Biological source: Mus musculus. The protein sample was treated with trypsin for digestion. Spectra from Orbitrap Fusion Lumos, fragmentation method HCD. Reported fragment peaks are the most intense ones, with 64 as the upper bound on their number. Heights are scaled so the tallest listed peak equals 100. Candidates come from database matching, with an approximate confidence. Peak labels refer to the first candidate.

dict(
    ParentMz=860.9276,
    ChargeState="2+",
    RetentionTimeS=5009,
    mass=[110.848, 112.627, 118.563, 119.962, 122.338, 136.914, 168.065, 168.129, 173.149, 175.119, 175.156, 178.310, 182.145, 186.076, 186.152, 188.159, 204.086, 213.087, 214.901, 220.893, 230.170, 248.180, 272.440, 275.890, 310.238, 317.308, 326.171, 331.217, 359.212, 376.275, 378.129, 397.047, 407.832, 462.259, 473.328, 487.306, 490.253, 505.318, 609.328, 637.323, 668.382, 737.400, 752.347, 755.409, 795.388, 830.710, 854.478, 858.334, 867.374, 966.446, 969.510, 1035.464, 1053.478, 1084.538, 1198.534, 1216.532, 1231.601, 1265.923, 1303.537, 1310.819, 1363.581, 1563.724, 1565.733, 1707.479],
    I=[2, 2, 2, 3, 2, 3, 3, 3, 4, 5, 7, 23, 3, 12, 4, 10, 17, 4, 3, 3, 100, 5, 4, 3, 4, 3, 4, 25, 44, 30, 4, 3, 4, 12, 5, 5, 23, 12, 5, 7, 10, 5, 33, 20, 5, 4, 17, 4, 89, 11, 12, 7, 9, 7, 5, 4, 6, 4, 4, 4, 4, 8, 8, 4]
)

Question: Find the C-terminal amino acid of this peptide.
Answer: Lysine, symbol K.

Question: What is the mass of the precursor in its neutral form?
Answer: (m/z − 1.00728) × 2 = 1719.841 Da.

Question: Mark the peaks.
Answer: 376.275 y1 +K[TMT6plex], 505.318 y2 +E, 668.382 y3 +Y, 755.409 y4 +S, 854.478 y5 +V, 969.510 y6 +D, 1084.538 y7 +D, 1231.601 y8 +F, 359.212 b1 +[TMT6plex]-E, 490.253 b2 +M, 637.323 b3 +F, 752.347 b4 +D, 867.374 b5 +D, 966.446 b6 +V, 1053.478 b7 +S, 1216.532 b8 +Y, 487.306 y2-H2O, 737.400 y4-H2O, 1035.464 b7-H2O, 1198.534 b8-H2O, 331.217 a1, 462.259 a2, 609.328 a3, 378.129 internal FDD, 230.170 tag ion

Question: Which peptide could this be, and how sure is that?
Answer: [TMT6plex]-EMFDDVSYEK[TMT6plex] [99%]

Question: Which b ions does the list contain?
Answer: b1, b2, b3, b4, b5, b6, b7 and b8.

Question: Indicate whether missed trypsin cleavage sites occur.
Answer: Missed cleavages: none.

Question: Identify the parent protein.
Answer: Endoplasmic reticulum aminopeptidase 1 (Erap1, Q9EQH2), residues 420 to 429; it is shared, with other genes numbering 1.

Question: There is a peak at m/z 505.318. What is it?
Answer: mz=505.318; ion=y2; description=the last 2 residues (EK), charge 1+